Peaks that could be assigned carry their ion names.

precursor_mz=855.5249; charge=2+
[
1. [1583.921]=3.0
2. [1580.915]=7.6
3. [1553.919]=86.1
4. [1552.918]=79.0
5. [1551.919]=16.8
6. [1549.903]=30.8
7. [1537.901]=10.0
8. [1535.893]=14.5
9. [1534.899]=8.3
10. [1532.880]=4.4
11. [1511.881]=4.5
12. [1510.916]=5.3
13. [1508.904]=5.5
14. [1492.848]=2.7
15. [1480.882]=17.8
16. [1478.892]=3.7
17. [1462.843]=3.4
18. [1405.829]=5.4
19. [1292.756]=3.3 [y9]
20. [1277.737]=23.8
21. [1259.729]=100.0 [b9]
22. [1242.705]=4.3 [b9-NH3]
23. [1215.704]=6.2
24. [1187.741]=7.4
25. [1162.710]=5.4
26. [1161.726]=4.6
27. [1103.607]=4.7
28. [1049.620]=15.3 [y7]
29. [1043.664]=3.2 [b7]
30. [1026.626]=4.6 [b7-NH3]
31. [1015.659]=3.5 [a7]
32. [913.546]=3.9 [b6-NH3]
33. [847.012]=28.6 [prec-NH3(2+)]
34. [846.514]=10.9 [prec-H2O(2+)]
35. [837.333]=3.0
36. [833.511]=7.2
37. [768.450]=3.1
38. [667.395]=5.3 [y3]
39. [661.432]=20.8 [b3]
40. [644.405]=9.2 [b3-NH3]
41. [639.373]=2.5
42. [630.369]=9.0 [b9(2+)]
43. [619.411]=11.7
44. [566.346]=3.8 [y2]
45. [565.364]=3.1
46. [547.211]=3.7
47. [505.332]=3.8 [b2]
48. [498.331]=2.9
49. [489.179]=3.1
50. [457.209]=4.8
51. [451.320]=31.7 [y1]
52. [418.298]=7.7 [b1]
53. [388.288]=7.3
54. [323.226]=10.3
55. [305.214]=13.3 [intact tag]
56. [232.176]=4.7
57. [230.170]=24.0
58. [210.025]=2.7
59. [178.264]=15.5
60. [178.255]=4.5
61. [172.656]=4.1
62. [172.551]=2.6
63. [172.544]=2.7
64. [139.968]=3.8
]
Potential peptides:
- [TMTpro]-LSRPATITDK[TMTpro], probability 99%
Mods: a TMTpro tag on the N-terminus and a TMTpro tag on K10 | Molecular formula: C63[13C]14H134N16[15N]4O22 | Error: +1.2 ppm | Matched intensity: 37% | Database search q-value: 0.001 | Protein: Plasminogen (Plg, P20918) | Position in protein: 673-682 | Taxon: Mus musculus | Residues the ladder does not order: P4-I7

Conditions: This one is from Mus musculus. Sample details: material: heart. Protease: trypsin. The instrument was Orbitrap Fusion Lumos, and the fragmentation method was HCD.